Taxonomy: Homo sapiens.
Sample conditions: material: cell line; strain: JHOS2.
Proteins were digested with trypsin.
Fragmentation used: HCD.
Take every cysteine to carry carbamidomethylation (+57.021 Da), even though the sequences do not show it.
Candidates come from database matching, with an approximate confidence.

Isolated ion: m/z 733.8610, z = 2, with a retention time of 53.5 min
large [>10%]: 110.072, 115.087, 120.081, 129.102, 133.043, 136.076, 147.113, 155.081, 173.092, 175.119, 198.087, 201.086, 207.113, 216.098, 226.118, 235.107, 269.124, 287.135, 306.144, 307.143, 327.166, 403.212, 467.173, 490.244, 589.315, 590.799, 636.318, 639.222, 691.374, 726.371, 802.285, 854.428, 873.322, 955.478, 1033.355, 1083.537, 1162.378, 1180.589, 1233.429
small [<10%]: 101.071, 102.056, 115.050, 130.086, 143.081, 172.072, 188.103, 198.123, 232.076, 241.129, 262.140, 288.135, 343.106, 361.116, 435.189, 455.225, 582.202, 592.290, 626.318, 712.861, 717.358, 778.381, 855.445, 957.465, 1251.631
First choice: [+43.0058]-ATAPQTQHVSPMR
ID confidence: 99%
Other candidates: none in contention
Mods: carbamylation on the N-terminus | Elemental formula: C60H99N21O20S | Calculated mass: 1465.7096 Da | Share of listed intensity explained: 50% | Protein match: Elongation factor 1-delta (EEF1D, P29692) | Position in protein: 124-136
Interpreted peaks: 101.071 immonium Q, 110.072 immonium H, 115.050 b(1), 155.081 int(TA-H2O), 173.092 int(TA), 175.119 y(1), 188.103 a(2), 198.087 b(2)-H2O, 198.123 int(PQ-CO), 216.098 b(2), 226.118 int(PQ), 269.124 b(3)-H2O, 287.135 b(3), 327.166 int(PQT), 403.212 y(3), 455.225 int(PQTQ), 490.244 y(4), 589.315 y(5), 590.799 y(10)²⁺, 626.318 y(11)²⁺, 726.371 y(6), 854.428 y(7), 955.478 y(8), 1083.537 y(9), 1180.589 y(10), 1251.631 y(11)
Likely also present: SFAECAYGDCCK/2 at m/z 734.27, with 147.113 y(1), 235.107 b(2), 306.144 b(3), 307.143 y(2), 435.189 b(4), 467.173 y(3), 582.202 y(4), 639.222 y(5), 802.285 y(6), 873.322 y(7), 1033.355 y(8), 1233.429 y(10)